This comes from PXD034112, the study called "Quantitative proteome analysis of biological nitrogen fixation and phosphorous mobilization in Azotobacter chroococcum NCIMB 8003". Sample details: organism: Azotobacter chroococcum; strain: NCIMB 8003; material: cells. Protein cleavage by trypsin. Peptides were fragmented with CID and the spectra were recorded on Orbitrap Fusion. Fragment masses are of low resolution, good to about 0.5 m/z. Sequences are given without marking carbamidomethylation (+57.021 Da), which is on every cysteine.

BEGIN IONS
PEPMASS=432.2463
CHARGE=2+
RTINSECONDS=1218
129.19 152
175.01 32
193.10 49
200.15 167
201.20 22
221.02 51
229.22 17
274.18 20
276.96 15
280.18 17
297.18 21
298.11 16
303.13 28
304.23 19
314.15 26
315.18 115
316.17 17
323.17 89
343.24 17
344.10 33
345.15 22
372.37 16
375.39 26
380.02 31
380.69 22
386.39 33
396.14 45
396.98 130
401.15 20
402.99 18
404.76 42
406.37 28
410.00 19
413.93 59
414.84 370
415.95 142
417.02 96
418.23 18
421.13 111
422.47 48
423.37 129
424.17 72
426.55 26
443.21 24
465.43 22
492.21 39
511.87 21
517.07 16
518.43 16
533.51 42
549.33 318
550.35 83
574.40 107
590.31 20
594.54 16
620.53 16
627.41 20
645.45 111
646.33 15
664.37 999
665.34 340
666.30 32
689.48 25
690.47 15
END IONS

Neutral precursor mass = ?
M = (m/z − 1.00728) × 2 = 862.478 Da.

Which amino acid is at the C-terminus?
Arginine [R].

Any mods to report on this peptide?
No.

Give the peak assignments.
175.01 y1, 421.13 y3, 492.21 y4, 549.33 y5, 664.37 y6, 396.98 y7²⁺, 200.15 b2, 315.18 b3, 443.21 b5, 590.31 b6, 689.48 b7, 297.18 b3-H2O, 423.37 parent-H2O²⁺, 550.35 y5 13C, 665.34 y6 13C

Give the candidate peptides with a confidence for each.
AKDGAFVR
Conf.: almost certain